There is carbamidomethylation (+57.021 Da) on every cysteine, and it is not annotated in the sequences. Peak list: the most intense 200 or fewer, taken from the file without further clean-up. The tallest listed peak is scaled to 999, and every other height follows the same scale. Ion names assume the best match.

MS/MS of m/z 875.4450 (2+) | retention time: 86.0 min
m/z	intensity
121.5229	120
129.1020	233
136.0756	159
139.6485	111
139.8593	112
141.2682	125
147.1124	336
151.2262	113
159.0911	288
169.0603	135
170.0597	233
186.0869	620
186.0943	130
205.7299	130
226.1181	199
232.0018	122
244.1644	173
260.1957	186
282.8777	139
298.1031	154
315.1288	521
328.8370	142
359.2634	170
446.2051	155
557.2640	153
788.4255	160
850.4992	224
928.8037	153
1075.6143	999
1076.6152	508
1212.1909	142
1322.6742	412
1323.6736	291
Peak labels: 147.1124: y1+ | 260.1957: y2+ | 359.2634: y3+ | 850.4992: y8+ | 1075.6143: y10+ | 1322.6742: y12+ | 186.0869: b2+ | 315.1288: b3+ | 129.1020: y1-H2O+ | 169.0603: b2-NH3+ | 298.1031: b3-NH3+ | 226.1181: internal-PQ | 446.2051: internal-PQGY | 136.0756: imm(Y) | 1076.6152: y10+ 13C | 1323.6736: y12+ 13C
Best candidate: GQELSCPQGYTGLVLK
Certainty: very strong
Close rivals: none
Formula: C76H124N20O25S
Monoisotopic mass: 1748.8767 Da
Precursor error: -0.7 ppm
Species: Sparus aurata
Order not fixed by the main ion series: G1-Q2, S5-C6, P7-Q8, G9-L13

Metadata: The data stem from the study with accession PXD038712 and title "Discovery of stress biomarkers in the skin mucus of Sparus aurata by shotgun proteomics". Organism of origin: Sparus aurata. The sample: material: skin mucus; treatment: hypoxia. Proteins were digested with trypsin. Mass spectrometer: Q Exactive.